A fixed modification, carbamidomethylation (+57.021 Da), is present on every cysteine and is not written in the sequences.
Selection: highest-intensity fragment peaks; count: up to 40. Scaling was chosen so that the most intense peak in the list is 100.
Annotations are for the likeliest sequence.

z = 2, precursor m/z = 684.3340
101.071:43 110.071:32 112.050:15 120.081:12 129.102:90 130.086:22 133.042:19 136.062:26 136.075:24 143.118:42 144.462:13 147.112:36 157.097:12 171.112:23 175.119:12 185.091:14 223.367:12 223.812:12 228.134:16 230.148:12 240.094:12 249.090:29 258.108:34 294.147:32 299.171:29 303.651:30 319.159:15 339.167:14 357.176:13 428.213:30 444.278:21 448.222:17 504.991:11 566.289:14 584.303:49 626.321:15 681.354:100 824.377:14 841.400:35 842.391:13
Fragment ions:
101.071 → Imm-Q
129.102 → y1-H2O
130.086 → y1-NH3
133.042 → Imm-C(cam)
143.118 → a2
147.112 → y1
171.112 → b2
228.134 → int(VQ)
258.108 → int(QE)
299.171 → b3
319.159 → y3
339.167 → int(VQE-H2O)
357.176 → int(VQE)
428.213 → b4
566.289 → y6-H2O
584.303 → y6
681.354 → y7
Plausible peptides: {"AVQEVCPPPAGDK": "99%"}
Modified residues: only the fixed ones | Molecular formula: C58H94N16O20S | Theoretical neutral mass: 1366.6551 Da | Precursor mass error: -1.2 ppm | Matched intensity: 58% | Bond coverage: 7 of 12 | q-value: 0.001 | Protein match: ATP-dependent DNA helicase DDX31 (DDX31, Q9H8H2) | Protein's organism: Homo sapiens | Measured neutral mass: 1366.653 Da | Order taken from the database: A1-V2, V5-C6, P8-A10, G11-D12

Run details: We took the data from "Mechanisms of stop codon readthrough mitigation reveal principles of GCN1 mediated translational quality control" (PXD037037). Organisms in this study: Caenorhabditis elegans and Homo sapiens. The proteins had been digested by trypsin. These are HCD spectra acquired on Q Exactive HF.